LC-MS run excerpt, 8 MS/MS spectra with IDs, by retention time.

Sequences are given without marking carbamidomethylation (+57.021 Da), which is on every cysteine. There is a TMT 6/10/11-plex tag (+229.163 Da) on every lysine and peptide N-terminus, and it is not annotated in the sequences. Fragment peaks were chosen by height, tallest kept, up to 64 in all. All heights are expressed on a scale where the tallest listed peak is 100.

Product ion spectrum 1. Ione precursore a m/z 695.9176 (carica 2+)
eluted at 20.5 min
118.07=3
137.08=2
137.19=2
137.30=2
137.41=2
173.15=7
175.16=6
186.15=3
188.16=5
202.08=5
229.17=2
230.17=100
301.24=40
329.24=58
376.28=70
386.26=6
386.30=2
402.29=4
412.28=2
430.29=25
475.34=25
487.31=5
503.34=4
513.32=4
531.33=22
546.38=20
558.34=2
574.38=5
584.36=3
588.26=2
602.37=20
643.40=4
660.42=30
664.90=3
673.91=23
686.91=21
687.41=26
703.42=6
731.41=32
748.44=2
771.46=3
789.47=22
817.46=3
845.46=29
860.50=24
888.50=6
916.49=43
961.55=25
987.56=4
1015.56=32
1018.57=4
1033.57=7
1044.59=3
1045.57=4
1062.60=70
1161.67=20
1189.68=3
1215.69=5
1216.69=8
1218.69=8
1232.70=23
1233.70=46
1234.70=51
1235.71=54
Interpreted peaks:
230.17 tag ion
1062.60 y8
376.28 y1
329.24 b1
916.49 b7
301.24 a1
1015.56 b8
731.41 b5
660.42 y4
845.46 b6
687.41 prec-NH3 2+
961.55 y7
430.29 b2
475.34 y2
860.50 y6
531.33 b3
789.47 y5
686.91 prec-H2O 2+
602.37 b4
546.38 y3
888.50 a7
703.42 a5
574.38 a4
503.34 a3
513.32 b3-H2O
402.29 a2
643.40 y4-NH3
1045.57 y8-NH3
987.56 a8
771.46 y5-H2O
584.36 b4-H2O
1044.59 y8-H2O
817.46 a6
412.28 b2-H2O
Plausible peptides: {"VTTAENAVK": 0.99}
Formula: C55[13C]8H109N13[15N]2O19; Explained intensity: 72%; Bond coverage: 8 of 8; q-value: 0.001; Neutral mass: 1389.821 Da

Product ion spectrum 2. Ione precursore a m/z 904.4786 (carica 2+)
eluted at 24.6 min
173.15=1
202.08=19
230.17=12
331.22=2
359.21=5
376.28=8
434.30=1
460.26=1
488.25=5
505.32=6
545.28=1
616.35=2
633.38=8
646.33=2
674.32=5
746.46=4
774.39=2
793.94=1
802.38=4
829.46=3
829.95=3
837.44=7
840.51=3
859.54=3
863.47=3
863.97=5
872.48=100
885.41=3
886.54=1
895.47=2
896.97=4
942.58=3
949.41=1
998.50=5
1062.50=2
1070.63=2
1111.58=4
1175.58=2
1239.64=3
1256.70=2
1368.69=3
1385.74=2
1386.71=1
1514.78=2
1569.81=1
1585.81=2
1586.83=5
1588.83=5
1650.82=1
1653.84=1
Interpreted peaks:
872.48 prec-CH4SO 2+
230.17 tag ion
633.38 y3
376.28 y1
505.32 y2
359.21 b1
488.25 b2
998.50 b7-CH4SO
674.32 b4
746.46 y4
802.38 b5
1111.58 b8-CH4SO
942.58 y6-CH4SO
885.41 b6-CH4SO
859.54 y5
1239.64 b9-CH4SO
1368.69 b10-CH4SO
1062.50 b7
774.39 a5
1256.70 y9-CH4SO
331.22 a1
895.47 prec-H2O 2+
646.33 a4
1385.74 y10-CH4SO
616.35 y3-NH3
1175.58 b8
949.41 b6
460.26 a2
545.28 b3
Plausible peptides: {"EEGEQM(ox)LIQEK": 0.99}
Formula: C71[13C]8H132N16[15N]2O27S; Explained intensity: 74%; Bond coverage: 10 of 10; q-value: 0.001; Neutral mass: 1806.943 Da

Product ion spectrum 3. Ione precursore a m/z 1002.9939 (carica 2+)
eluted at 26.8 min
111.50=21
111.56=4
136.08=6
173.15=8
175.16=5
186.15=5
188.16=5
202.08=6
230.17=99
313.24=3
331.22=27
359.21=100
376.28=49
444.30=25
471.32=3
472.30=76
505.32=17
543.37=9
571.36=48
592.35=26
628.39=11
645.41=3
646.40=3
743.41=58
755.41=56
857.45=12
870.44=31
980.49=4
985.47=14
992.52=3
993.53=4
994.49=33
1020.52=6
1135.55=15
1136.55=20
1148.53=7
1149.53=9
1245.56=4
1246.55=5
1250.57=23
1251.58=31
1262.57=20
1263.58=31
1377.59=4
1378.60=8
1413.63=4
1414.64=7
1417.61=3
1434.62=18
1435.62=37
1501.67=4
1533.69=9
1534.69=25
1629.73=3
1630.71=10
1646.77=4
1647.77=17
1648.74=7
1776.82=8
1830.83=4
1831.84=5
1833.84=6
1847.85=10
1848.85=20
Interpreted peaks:
359.21 b1
230.17 tag ion
472.30 b2
743.41 b5
755.41 y4
376.28 y1
571.36 b3
994.49 prec-NH3 2+
870.44 y5
1251.58 b9 M+1
1263.58 y8 M+1
331.22 a1
592.35 y3
444.30 a2
1250.57 b9
1262.57 y8
1136.55 b8 M+1
1434.62 y10
505.32 y2
1135.55 b8
985.47 y6
857.45 b6
628.39 b4
1533.69 y11
1149.53 y7 M+1
543.37 a3
1148.53 y7
1414.64 b10 M+1
136.08 Imm-Y
1020.52 b7
1246.55 y8-NH3 M+1
1413.63 b10
1646.77 y12
1377.59 y9
1245.56 y8-NH3
993.53 a7 M+1
992.52 a7
Plausible peptides: {"EIVGDNYDDYSEK": 0.99}
Formula: C82[13C]8H135N17[15N]2O32; Explained intensity: 80%; Bond coverage: 12 of 12; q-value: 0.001; Neutral mass: 2003.973 Da

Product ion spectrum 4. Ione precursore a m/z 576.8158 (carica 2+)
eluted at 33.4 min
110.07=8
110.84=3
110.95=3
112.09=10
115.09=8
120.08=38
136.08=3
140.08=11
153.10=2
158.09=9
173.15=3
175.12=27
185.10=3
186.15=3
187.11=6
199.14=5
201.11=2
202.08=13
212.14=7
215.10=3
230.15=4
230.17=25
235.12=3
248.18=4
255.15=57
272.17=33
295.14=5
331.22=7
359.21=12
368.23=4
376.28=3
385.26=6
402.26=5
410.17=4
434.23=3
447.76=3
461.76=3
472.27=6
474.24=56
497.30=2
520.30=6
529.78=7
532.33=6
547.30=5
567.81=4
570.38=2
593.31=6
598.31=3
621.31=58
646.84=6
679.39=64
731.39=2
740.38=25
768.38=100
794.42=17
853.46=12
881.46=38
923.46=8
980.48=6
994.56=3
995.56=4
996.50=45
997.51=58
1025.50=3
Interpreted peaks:
768.38 b4
679.39 y5
621.31 b3
255.15 y2-NH3
474.24 b2
120.08 Imm-F
881.46 b5
272.17 y2
175.12 y1
740.38 a4
230.17 tag ion
794.42 y6
853.46 a5
359.21 b1
112.09 Imm-R-NH3
158.09 y1-NH3
331.22 a1
385.26 y3
532.33 y4
593.31 a3
295.14 int. FF
410.17 int. DFF
368.23 y3-NH3
567.81 prec-H2O 2+
Plausible peptides: {"EDFFIPR": 0.99}
Formula: C52[13C]4H82N11[15N]O14; Explained intensity: 69%; Bond coverage: 6 of 6; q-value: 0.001; Neutral mass: 1151.617 Da

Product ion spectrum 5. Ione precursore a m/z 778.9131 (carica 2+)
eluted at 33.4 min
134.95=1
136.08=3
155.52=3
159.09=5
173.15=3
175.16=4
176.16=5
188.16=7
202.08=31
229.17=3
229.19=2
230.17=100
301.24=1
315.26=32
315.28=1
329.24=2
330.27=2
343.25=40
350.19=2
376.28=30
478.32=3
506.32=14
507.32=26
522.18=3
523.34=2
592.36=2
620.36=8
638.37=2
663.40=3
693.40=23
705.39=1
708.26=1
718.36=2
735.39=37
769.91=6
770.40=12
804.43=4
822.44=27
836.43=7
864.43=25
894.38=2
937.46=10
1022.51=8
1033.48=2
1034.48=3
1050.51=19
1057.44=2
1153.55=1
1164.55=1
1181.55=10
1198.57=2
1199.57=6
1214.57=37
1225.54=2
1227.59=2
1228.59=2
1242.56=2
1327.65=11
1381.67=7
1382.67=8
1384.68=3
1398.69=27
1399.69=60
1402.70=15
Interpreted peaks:
230.17 tag ion
343.25 b1
1214.57 y7
735.39 b4
315.26 a1
376.28 y1
822.44 y4
507.32 y2
864.43 b5
693.40 y3
1050.51 b6
506.32 b2
770.40 prec-NH3 2+
937.46 y5
1181.55 b7
620.36 b3
1022.51 a6
836.43 a5
769.91 prec-H2O 2+
159.09 Imm-W
804.43 y4-H2O
1034.48 y6-NH3
136.08 Imm-Y
478.32 a2
522.18 int. YNDE
592.36 a3
718.36 b4-NH3
1033.48 b6-NH3
1153.55 a7
Plausible peptides: {"IYNDEWMK": 0.99}
Formula: C66[13C]8H111N13[15N]2O19S; Explained intensity: 68%; Bond coverage: 7 of 7; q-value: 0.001; Neutral mass: 1555.812 Da

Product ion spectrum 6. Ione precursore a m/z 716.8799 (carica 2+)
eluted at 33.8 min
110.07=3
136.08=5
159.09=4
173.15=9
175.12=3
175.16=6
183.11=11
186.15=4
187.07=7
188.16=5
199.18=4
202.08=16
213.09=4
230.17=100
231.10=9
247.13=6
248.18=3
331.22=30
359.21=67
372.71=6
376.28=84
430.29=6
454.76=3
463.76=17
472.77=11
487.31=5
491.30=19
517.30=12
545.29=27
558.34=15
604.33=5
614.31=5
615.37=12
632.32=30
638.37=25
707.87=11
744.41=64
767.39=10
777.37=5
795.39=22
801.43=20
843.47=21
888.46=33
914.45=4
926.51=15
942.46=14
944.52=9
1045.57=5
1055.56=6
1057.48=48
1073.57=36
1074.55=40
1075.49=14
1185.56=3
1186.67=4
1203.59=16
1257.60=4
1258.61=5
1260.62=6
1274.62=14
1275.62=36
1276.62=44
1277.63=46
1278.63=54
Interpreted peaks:
230.17 tag ion
376.28 y1
359.21 b1
1057.48 b6
1074.55 y6
888.46 y5
632.32 b3
331.22 a1
545.29 b2
638.37 y3
795.39 b4
801.43 y4
491.30 y2
942.46 b5
517.30 a2
707.87 prec-H2O 2+
767.39 a4
777.37 b4-H2O
136.08 Imm-Y
614.31 b3-H2O
604.33 a3
159.09 Imm-W
Plausible peptides: {"EWSYFDK": 0.99}
Formula: C63[13C]8H99N11[15N]2O18; Explained intensity: 52%; Bond coverage: 6 of 6; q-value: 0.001; Neutral mass: 1431.745 Da

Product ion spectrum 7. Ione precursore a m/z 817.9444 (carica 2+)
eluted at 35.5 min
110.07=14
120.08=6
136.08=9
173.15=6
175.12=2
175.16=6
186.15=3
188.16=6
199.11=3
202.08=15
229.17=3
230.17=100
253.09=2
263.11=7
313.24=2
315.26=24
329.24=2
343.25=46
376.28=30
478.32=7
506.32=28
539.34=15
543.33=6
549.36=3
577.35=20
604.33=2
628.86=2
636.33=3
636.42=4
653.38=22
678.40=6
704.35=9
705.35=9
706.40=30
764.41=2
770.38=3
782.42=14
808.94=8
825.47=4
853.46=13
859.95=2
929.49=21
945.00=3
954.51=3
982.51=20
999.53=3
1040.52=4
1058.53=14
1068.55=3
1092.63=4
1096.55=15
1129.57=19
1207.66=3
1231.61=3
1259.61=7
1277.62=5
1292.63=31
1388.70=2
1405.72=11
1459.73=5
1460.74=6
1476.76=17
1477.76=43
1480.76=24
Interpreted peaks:
230.17 tag ion
343.25 b1
1292.63 y8
706.40 b4
376.28 y1
506.32 b2
315.26 a1
653.38 y3
929.49 y5
577.35 b3
982.51 b6
1129.57 y7
1096.55 b7
539.34 y2
1058.53 y6
782.42 y4
853.46 b5
136.08 Imm-Y
808.94 prec-H2O 2+
1259.61 b8
478.32 a2
120.08 Imm-F
678.40 a4
825.47 a5
1040.52 y6-H2O
954.51 a6
549.36 a3
1231.61 a8
1068.55 a7
764.41 y4-H2O
Plausible peptides: {"LYAEFENYK": 0.99}
Formula: C72[13C]8H117N13[15N]2O21; Explained intensity: 69%; Bond coverage: 8 of 8; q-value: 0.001; Neutral mass: 1633.874 Da

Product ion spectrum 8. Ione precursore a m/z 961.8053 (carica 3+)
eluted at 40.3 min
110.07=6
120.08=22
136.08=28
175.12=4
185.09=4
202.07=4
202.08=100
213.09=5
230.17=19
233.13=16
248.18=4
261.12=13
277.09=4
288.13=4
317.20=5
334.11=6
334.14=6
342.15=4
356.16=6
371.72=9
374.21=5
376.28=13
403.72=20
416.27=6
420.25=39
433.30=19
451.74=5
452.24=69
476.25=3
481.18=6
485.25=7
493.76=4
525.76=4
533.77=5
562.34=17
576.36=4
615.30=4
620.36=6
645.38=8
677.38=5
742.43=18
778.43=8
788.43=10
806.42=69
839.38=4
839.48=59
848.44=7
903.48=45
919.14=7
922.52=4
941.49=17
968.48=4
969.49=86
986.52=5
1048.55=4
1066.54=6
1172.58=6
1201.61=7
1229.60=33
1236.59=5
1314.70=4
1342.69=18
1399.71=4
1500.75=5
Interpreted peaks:
969.49 b7
806.42 b6
452.24 y6 2+
839.48 y6-CH4SO
903.48 y6
420.25 y6-CH4SO 2+
1229.60 b9
136.08 Imm-Y
120.08 Imm-F
403.72 y5 2+
433.30 y2
230.17 tag ion
742.43 y5-CH4SO
1342.69 b10
941.49 a7
562.34 y3
233.13 int. YP-CO
261.12 int. YP
376.28 y1
371.72 y5-CH4SO 2+
778.43 a6
645.38 y4-CH4SO
1201.61 a9
1066.54 b8
1172.58 y9-CH4SO
481.18 int. FGEM(ox)
416.27 b2
334.11 int. GEM(ox)
334.14 int. FGE
620.36 b4
374.21 int. PYI
986.52 y7-CH4SO
677.38 b5
1500.75 b12
1236.59 y9
317.20 b1
1399.71 b11
1314.70 a10
493.76 y7-CH4SO 2+
277.09 int. EM(ox)
342.15 int. M(ox)PP
525.76 y7 2+
Plausible peptides: {"SVFGGEYPYIGTFGEM(ox)PPM(ox)EGK": 0.99}
Formula: C126[13C]8H197N25[15N]2O39S2; Explained intensity: 79%; Bond coverage: 18 of 21; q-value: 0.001; Neutral mass: 2882.394 Da

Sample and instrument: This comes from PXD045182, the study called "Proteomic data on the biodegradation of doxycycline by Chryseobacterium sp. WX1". Taxonomy: Chryseobacterium sp. P567. Conditions of this sample: strain: WX1; material: cells; time: 24 h; medium: doxycycline degradation medium. The sample was digested using trypsin. The measurements used Orbitrap Exploris 480 as the mass spectrometer and HCD for fragmentation.